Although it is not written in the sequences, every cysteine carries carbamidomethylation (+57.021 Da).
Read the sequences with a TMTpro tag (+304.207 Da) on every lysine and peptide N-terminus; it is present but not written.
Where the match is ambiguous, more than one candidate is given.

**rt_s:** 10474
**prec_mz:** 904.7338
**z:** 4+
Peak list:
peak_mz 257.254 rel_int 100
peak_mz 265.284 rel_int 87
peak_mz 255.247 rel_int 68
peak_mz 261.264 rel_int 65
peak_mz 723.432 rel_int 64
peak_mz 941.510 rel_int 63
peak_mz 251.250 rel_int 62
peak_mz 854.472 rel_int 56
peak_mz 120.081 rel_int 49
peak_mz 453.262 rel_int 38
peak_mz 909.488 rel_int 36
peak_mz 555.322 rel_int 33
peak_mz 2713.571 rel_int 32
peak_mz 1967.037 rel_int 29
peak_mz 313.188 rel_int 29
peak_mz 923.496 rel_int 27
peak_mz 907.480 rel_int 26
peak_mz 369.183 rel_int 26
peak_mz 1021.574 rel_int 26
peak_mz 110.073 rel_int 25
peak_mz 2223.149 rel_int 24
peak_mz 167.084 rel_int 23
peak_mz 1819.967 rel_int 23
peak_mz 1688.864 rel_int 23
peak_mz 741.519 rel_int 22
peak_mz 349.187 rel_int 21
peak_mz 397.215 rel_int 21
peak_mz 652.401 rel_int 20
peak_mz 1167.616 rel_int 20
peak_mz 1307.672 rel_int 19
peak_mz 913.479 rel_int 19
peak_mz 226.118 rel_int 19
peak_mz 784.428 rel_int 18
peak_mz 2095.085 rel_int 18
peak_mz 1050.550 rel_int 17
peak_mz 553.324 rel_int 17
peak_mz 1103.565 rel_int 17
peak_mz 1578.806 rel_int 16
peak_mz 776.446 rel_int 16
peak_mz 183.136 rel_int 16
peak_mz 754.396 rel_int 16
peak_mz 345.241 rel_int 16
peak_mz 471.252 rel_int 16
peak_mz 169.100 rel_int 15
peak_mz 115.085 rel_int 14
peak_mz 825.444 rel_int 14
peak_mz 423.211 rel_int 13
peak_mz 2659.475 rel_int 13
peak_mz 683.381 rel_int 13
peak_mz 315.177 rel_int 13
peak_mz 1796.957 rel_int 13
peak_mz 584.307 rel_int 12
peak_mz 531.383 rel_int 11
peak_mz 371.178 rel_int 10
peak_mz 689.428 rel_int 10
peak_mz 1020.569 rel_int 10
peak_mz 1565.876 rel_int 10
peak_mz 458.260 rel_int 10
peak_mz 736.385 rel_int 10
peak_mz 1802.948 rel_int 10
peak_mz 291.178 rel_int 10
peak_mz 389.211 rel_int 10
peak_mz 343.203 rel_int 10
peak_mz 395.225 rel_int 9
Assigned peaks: y5 = 555.322, y6 +Q = 683.381, y7 +T = 784.428, y8 +E = 913.479, y9 +H = 1050.550, y12 +SGL = 1307.672, y14^2 +TV = 754.396, y15 +A = 1578.806, y17 +LQ = 1819.967, y18 +F = 1967.037, y19 +Q = 2095.085, y20 +Q = 2223.149, b2 +FT = 553.324, b3 +V = 652.401, b4 +A = 723.432, b5 +M = 854.472, b6 +S = 941.510, b8 +PE = 1167.616, b13 = 1796.957, y3-H2O = 343.203, y16-H2O = 1688.864, y17-NH3 = 1802.948, y20-NH3^2 = 1103.565, b6-H2O = 923.496, b7-H2O = 1020.569, int. QP = 226.118, int. LQA = 313.188, imm. H = 110.073, imm. F = 120.081
Candidates, best first:
- FTVAMSPELIQQFLQATVSGLHETQPPSVR 99%
Mods: only the fixed ones; Precursor mass error: -0.8 ppm; Share of listed intensity explained: 44%; Bonds covered: 18 of 29; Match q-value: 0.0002; Order not shown by the fragments: F1-T2, P7-E8, L14-Q15, T17-V18, S19-L21, P26-R30

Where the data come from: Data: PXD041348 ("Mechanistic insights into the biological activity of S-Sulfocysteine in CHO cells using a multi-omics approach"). Sample source (organism): Cricetulus griseus. Experimental condition: run type: fraction series; strain: CHO-K1 GS; material: cells; extract: tryptic peptides, high pH reversed-phase fraction; fraction: fraction 4. Digestion: trypsin. MS instrument: timsTOF Pro.